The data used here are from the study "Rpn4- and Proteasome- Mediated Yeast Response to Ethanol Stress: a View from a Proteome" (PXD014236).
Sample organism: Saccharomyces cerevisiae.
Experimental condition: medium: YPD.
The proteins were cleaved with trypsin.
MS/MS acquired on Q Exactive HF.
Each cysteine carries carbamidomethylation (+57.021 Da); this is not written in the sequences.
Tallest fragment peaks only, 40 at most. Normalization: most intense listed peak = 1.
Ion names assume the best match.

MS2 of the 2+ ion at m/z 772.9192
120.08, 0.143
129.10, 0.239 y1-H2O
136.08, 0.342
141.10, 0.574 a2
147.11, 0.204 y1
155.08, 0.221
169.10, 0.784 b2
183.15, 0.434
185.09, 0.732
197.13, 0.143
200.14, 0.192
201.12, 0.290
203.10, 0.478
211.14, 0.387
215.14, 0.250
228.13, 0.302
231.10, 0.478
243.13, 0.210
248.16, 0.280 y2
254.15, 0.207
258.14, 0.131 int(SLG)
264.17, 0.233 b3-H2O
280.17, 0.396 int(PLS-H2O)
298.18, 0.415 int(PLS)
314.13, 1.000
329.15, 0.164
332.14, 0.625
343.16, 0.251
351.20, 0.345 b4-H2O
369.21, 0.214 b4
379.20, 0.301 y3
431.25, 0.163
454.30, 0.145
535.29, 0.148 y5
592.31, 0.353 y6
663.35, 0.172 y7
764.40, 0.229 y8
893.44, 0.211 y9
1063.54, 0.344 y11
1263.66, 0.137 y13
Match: APLSLGIETAGGVMTK
Probability: 0.99
Competing matches: -
Chemical formula: C67H117N17O22S | Precursor error: -2.7 ppm | Bond coverage: 12 of 15 | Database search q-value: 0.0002 | Neutral mass: 1543.824 Da | Peptide ends: one end was not made by the enzyme | Stretches of unproven order: A1-P2, G6-I7, G12-V13